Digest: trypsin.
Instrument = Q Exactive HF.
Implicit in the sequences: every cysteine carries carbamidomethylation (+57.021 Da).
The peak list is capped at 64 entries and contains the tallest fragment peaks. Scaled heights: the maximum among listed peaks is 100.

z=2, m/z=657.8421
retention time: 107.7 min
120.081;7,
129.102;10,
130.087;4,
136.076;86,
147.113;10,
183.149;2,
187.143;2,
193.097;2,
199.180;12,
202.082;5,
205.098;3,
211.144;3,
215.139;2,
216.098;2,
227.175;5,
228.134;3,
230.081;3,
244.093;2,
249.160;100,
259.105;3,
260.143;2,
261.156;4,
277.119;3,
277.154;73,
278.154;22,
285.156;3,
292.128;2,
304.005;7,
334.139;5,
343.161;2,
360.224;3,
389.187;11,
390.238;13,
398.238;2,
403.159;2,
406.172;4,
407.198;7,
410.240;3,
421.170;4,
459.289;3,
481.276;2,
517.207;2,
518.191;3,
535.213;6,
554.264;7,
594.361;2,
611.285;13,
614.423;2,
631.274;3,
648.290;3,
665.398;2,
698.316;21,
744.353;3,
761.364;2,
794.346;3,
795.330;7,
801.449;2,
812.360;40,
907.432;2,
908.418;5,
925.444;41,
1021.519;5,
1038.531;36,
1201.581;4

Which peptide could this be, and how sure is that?
* LYLLNSGFEMK (99%)

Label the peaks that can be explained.
y1 at 147.113; y2 at 278.154; y3 at 407.198; y4 at 554.264; y5 at 611.285; y6 at 698.316; y7 at 812.360; y8 at 925.444; y9 at 1038.531; y10 at 1201.581; b2 at 277.154; b3 at 390.238; y1-H2O at 129.102; y1-NH3 at 130.087; y2-H2O at 260.143; y3-H2O at 389.187; y7-H2O at 794.346; y7-NH3 at 795.330; y8-H2O at 907.432; y8-NH3 at 908.418; a2 at 249.160; LL-CO internal at 199.180; NS internal at 202.082; GF internal at 205.098; LL internal at 227.175; LN internal at 228.134; NSG internal at 259.105; FE internal at 277.119; SGF internal at 292.128; GFE internal at 334.139; NSGF internal at 406.172; SGFE internal at 421.170; imm F at 120.081; imm Y at 136.076